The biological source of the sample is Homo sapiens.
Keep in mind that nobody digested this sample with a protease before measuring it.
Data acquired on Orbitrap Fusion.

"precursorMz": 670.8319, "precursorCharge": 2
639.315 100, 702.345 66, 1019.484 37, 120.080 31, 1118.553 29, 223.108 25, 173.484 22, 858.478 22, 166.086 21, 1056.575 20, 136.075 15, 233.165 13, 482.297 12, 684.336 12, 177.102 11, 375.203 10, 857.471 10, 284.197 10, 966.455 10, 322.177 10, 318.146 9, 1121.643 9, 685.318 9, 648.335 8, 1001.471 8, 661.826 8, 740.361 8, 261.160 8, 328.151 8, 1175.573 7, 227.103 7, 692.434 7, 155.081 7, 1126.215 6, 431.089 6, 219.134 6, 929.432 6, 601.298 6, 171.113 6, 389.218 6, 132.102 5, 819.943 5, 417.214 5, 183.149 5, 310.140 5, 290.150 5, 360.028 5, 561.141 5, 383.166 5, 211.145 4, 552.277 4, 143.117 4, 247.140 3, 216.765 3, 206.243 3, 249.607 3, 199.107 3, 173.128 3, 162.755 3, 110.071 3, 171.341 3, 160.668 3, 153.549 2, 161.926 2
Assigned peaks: {"y1": 166.086, "y2": 223.108, "y3": 322.177, "y6": 639.315, "y7": 740.361, "y9": 966.455, "b2": 261.160, "b3": 375.203, "b5": 601.298, "b6": 702.345, "b9": 1019.484, "b10": 1118.553, "b11": 1175.573, "b6-H2O": 684.336, "b6-NH3": 685.318, "b9-H2O": 1001.471, "a2": 233.165, "parent-H2O++": 661.826, "int. PG": 155.081, "int. TP-CO": 171.113, "int. TP": 199.107, "int. PE": 227.103, "int. PET-H2O": 310.140, "int. PGY": 318.146, "int. PET": 328.151, "int. PGYV": 417.214, "Imm-F": 120.080, "Imm-Y": 136.075}
Best hit: FINPETPGYVGF
Assignment confidence: 99%
Other possibilities: none found
Modified residues: none
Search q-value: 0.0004
Residues whose order the peaks leave open: F1-I2, P4-E5, P7-Y9